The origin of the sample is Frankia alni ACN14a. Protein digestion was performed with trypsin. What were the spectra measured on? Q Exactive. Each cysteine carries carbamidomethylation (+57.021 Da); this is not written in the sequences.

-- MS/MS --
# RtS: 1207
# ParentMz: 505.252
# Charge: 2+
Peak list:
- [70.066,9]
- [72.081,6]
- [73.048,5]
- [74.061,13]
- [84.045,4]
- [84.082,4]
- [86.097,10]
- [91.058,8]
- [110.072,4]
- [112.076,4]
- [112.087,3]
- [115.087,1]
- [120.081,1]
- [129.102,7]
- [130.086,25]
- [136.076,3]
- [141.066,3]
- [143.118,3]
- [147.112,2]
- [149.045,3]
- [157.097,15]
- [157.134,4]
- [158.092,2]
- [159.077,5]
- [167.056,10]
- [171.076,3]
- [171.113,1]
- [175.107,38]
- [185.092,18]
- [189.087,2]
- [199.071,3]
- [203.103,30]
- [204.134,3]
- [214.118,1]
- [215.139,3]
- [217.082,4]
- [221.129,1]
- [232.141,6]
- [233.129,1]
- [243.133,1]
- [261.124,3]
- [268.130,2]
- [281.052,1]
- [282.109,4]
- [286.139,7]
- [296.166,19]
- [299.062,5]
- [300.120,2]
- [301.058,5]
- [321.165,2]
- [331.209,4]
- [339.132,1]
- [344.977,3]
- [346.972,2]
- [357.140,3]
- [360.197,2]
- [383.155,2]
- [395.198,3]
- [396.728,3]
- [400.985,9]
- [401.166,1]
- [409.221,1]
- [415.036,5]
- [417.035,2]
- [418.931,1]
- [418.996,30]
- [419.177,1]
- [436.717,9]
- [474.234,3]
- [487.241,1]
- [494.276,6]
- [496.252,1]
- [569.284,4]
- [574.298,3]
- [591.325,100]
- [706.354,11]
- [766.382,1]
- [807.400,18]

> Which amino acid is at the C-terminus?
The residue is arginine (R).

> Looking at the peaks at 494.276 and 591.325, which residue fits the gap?
They sit 97.049 apart, and that matches proline (P) (residue mass 97.053).

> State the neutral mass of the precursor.
Taking the proton mass 1.00728 off the m/z and then multiplying by 2 gives 1008.489 Da.

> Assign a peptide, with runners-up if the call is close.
{"TTTDPYVGR": 0.99}

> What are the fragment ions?
232.141: y2, 331.209: y3, 494.276: y4, 591.325: y5, 296.166: y5^2+, 706.354: y6, 807.400: y7, 203.103: b2, 419.177: b4, 158.092: y1-NH3, 574.298: y5-NH3, 395.198: y7-H2O^2+, 185.092: b2-H2O, 286.139: b3-H2O, 401.166: b4-H2O, 74.061: a1, 175.107: a2, 129.102: int VG-CO, 157.097: int VG, 189.087: int TD-CO, 199.071: int TD-H2O, 217.082: int TD, 233.129: int PY-CO, 261.124: int PY, 70.066: immonium P, 72.081: immonium V, 112.087: immonium R-NH3, 136.076: immonium Y

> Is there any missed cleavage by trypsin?
None were missed.